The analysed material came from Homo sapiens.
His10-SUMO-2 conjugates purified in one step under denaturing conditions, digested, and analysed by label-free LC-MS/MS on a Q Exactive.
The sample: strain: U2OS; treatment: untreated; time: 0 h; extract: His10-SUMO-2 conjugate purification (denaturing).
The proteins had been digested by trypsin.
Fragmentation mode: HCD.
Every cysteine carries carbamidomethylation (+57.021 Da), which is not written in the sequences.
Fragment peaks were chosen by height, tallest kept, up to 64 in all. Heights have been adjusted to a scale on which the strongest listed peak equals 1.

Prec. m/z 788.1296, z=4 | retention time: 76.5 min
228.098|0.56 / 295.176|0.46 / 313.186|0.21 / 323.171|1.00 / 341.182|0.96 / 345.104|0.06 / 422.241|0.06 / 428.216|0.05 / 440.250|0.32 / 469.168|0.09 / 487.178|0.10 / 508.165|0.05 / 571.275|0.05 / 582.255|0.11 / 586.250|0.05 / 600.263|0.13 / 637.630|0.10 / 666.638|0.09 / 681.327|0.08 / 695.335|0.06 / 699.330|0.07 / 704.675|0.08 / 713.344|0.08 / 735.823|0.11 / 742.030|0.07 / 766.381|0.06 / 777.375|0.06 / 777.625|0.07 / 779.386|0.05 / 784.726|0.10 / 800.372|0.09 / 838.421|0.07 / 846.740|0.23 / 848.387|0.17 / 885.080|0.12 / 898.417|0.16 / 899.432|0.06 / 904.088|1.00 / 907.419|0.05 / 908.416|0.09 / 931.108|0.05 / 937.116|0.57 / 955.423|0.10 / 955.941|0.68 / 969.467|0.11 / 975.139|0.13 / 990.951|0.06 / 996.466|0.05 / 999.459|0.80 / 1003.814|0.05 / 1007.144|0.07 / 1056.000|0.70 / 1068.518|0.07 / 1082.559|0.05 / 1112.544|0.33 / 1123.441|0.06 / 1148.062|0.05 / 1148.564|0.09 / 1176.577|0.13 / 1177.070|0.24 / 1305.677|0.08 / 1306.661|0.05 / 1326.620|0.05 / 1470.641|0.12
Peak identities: 228.098 b2; 313.186 a3; 323.171 b3-H2O; 341.182 b3; 422.241 b4-H2O; 440.250 b4; 637.630 y16 3+; 666.638 y17 3+; 735.823 y12 2+; 742.030 y19 3+; 846.740 y23 3+; 848.387 y7; 885.080 y24 3+; 898.417 y15-H2O 2+; 904.088 y25 3+; 907.419 y15 2+; 908.416 b10-H2O; 937.116 y26 3+; 955.941 y16 2+; 990.951 y17-NH3 2+; 999.459 y17 2+; 1003.814 y28 3+; 1056.000 y18 2+; 1112.544 y19 2+; 1123.441 y9; 1148.062 y20 2+; 1148.564 y20 2+ isotope; 1176.577 y21 2+; 1177.070 y21 2+ isotope; 1470.641 y12
Likeliest peptide: [+43.0058]-PSLVGDGEGAILSPSQKPHICDHCSAAFR (99%)
Monoisotopic mass: 3148.4819 Da
Precursor error: +2.4 ppm
From protein: Zinc finger protein 281 (ZNF281, Q9Y2X9)
Protein positions: 243-271
Taxon: Homo sapiens
Residues whose order the peaks leave open: G7-E8, S15-K17, P18-I20, C21-D22, H23-R29